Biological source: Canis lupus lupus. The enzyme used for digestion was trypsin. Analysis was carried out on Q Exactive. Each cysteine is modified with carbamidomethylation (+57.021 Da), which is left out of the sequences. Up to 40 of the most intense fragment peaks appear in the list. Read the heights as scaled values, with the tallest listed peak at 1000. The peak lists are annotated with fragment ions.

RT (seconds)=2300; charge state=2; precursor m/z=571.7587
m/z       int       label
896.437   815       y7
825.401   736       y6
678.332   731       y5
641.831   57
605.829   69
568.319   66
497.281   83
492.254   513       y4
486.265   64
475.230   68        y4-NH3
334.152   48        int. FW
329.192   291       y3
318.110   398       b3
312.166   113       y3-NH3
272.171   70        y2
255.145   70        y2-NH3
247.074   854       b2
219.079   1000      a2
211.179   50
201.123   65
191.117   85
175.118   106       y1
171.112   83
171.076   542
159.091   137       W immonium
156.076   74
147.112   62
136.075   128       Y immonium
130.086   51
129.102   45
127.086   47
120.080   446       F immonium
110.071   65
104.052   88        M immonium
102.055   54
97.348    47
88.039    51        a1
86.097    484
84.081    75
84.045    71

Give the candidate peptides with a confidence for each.
* DMAFWYGPR, probability 99%

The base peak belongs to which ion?
At m/z 219.079: a2, corresponding to the first 2 residues (DM), charge 1+, minus CO.

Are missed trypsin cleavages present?
The peptide contains none.